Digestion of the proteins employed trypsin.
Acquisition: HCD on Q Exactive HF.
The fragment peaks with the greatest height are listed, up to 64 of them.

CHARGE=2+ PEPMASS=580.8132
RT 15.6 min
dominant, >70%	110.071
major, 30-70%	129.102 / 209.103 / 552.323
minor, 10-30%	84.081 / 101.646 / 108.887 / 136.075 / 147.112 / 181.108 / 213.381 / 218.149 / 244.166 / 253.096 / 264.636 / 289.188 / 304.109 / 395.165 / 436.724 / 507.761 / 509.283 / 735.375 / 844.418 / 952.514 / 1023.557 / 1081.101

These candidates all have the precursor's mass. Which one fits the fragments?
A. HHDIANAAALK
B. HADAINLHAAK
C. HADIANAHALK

B. Matched b and y ions per candidate: 3 for A, 10 for B and 5 for C.

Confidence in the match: 99%
Annotation:
- immonium K-NH3, 84.081
- immonium H, 110.071
- y1-H2O, 129.102
- y1, 147.112
- a2, 181.108
- b2, 209.103
- y2, 218.149
- y3, 289.188
- b4, 395.165
- b8++, 436.724
- b10++, 507.761
- b7, 735.375
- y9, 952.514
- y10, 1023.557